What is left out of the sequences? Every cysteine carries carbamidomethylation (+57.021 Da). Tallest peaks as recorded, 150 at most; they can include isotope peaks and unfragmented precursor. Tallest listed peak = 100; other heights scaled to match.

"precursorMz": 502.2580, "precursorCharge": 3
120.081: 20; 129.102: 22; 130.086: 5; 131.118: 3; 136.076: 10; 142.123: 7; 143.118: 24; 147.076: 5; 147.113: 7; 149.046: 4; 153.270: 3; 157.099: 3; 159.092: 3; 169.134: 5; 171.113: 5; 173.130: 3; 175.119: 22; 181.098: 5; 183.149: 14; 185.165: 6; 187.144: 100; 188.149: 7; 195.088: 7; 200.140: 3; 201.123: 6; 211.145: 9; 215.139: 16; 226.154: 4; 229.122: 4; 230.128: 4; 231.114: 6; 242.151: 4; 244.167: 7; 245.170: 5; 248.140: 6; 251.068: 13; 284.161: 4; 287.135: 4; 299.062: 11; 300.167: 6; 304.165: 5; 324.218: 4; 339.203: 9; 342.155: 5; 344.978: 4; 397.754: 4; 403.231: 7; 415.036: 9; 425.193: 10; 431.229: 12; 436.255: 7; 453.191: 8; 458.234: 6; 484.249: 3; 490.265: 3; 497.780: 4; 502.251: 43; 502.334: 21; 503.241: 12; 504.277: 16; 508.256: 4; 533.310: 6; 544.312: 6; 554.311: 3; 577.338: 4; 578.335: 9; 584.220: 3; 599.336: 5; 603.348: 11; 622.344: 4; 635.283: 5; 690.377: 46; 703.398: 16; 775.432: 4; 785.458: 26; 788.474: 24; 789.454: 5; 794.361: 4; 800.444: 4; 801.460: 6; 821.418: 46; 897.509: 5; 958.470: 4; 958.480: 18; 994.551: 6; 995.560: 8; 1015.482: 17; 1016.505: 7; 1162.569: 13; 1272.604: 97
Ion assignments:
175.12,y1 +R
304.17,y2 +E
403.23,y3 +V
504.28,y4 +T
603.35,y5 +V
690.38,y6 +S
821.42,y7 +M
958.48,y8 +H
508.26,y9++ +G
1162.57,y10 +F
215.14,b2 +TL
490.27,b4 +QF
287.14,y2-NH3
1272.60,y11-H2O
187.14,a2
173.13,int VT-CO
195.09,int GH
201.12,int VT
242.15,int LQ
342.16,int FGH
120.08,imm F
188.15,a2 iso1
Peptide candidates:
  TLQFGHMSVTVER: almost certain
Molecular formula: C65H105N19O20S
Calculated mass: 1503.7504 Da
Mass error: +1.2 ppm
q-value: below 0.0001
Observed mass: 1503.752 Da
Residues the ladder does not order: T1-L2

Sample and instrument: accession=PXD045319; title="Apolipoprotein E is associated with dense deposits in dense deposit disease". Sample: Homo sapiens. Conditions of this sample: material: laser-microdissected glomeruli (FFPE kidney biopsy). The protein sample was treated with trypsin for digestion.